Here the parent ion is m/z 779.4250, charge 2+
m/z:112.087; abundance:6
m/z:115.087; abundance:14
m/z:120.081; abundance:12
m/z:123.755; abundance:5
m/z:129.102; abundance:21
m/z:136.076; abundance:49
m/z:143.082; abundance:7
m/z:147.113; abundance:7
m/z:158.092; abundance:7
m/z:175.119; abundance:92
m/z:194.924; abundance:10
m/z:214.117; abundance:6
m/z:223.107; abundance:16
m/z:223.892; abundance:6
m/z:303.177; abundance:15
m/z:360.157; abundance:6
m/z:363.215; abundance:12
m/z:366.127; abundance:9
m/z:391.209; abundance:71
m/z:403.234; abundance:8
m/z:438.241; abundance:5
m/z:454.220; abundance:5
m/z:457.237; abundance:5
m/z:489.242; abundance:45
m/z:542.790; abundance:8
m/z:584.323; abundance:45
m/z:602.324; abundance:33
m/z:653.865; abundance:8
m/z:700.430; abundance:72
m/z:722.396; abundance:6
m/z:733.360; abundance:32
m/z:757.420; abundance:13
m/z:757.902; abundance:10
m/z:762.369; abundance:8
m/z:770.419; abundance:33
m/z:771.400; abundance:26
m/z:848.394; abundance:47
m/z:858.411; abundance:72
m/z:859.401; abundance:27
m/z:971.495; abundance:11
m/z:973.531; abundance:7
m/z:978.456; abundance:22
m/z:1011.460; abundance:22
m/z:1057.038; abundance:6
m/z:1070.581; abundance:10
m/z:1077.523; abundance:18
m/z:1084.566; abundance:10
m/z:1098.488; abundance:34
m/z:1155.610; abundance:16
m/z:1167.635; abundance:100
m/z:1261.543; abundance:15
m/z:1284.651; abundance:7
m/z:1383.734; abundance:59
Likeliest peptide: FSRPPTGDILAIDR (high, 99%)
Mods: none
Chemical formula: C69H112N20O21
Calculated mass: 1556.8311 Da
Intensity explained: 55%
Cleavages seen: 8 of 13
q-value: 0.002
Residues whose order the peaks leave open: F1-R3, T6-D8, I12-D13
Peaks accounted for: 112.087 (immonium R-NH3); 120.081 (immonium F); 158.092 (y1-NH3); 175.119 (y1); 363.215 (a3); 391.209 (b3); 403.234 (y3); 457.237 (y4-NH3); 542.790 (b10^2+); 584.323 (y11^2+); 653.865 (y12-NH3^2+); 700.430 (y6); 770.419 (precursor-H2O^2+); 858.411 (b8); 971.495 (b9); 973.531 (y9); 1070.581 (y10); 1084.566 (b10); 1155.610 (b11); 1167.635 (y11); 1383.734 (b13)

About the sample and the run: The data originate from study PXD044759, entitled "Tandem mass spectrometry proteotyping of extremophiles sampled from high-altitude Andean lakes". The sample: organism: unclassified Chromatiaceae bacterium; strain: isolate SS13; material: cells. Proteolysis was carried out with trypsin. The instrument in this experiment was Q Exactive HF.